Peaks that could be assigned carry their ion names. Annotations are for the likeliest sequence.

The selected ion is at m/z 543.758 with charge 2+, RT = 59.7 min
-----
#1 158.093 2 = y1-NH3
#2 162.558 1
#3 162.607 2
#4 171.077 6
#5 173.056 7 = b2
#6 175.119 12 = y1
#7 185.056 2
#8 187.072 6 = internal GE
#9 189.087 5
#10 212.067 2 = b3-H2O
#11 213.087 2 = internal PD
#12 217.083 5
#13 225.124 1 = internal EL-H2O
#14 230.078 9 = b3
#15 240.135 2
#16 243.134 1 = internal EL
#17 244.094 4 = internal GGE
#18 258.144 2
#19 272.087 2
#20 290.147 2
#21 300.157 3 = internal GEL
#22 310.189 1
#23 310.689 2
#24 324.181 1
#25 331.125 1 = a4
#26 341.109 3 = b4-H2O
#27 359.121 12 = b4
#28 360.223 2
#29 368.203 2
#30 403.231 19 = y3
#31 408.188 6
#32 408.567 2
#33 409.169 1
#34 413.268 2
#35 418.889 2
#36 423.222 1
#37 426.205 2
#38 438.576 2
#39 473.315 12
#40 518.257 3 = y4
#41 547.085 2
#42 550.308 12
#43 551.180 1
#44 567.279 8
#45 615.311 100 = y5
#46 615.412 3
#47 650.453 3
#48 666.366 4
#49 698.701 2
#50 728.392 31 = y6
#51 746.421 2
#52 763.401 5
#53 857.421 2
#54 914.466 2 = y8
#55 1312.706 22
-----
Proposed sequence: DGGELPDVER
Certainty: possible, 55%
Close rivals: DGGELPDLDR (unlikely, 30%)
Observed mass: 1085.501 Da

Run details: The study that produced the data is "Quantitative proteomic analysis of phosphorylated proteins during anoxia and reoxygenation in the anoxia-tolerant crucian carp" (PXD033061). Species: Carassius carassius. Sample details: material: brain; extract: phosphopeptides (TiO2 enrichment). Digested with trypsin. Mass spectrometer: Q Exactive.